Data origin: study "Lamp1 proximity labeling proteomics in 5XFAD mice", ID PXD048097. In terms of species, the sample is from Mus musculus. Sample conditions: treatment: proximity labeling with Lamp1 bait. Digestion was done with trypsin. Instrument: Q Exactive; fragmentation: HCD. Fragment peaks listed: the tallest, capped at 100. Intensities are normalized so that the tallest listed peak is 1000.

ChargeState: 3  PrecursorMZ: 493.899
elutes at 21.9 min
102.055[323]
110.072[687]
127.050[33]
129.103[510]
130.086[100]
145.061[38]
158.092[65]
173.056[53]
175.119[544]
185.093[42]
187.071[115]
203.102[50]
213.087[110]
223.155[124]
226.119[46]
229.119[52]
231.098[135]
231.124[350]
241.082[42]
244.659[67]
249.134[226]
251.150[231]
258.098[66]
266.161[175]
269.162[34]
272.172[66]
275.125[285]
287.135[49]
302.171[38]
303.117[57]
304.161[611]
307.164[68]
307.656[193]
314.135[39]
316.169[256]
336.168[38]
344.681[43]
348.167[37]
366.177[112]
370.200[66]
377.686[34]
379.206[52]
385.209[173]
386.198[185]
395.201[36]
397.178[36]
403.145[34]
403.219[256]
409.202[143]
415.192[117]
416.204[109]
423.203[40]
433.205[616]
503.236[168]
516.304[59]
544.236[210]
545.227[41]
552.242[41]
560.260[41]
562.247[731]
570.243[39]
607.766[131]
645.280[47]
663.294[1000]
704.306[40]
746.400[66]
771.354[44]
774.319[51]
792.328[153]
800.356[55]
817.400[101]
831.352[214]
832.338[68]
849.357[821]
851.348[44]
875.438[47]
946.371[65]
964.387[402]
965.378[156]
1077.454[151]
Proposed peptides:
1. KHHLDGETEEER (secure)
PTMs: none | Elemental formula: C60H94N20O24 | Calculated monoisotopic mass: 1478.6750 Da | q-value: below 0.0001
Identified fragments: 102.055 is imm(E), 110.072 is imm(H), 145.061 is int. DG-CO, 158.092 is y1-NH3, 173.056 is int. DG, 175.119 is y1, 187.071 is int. GE, 203.102 is int. ET-CO, 213.087 is int. ET-H2O, 223.155 is int. HL-CO, 229.119 is int. LD, 231.098 is int. ET, 249.134 is b2-NH3, 251.150 is int. HL, 266.161 is b2, 275.125 is int. HH, 287.135 is y2-NH3, 304.161 is y2, 307.164 is b5-H2O^2, 307.656 is b5-NH3^2, 316.169 is b5^2, 336.168 is b6-NH3^2, 344.681 is b6^2, 366.177 is int. HLD, 385.209 is b3-H2O, 386.198 is b3-NH3, 403.145 is int. DGET, 403.219 is b3, 409.202 is b7^2, 415.192 is y3-H2O, 433.205 is y3, 503.236 is int. HHLD, 516.304 is b4, 544.236 is y4-H2O, 562.247 is y4, 607.766 is y10^2, 645.280 is y5-H2O, 663.294 is y5, 774.319 is y6-H2O, 792.328 is y6, 817.400 is b7, 831.352 is y7-H2O, 832.338 is y7-NH3, 849.357 is y7, 946.371 is y8-H2O, 964.387 is y8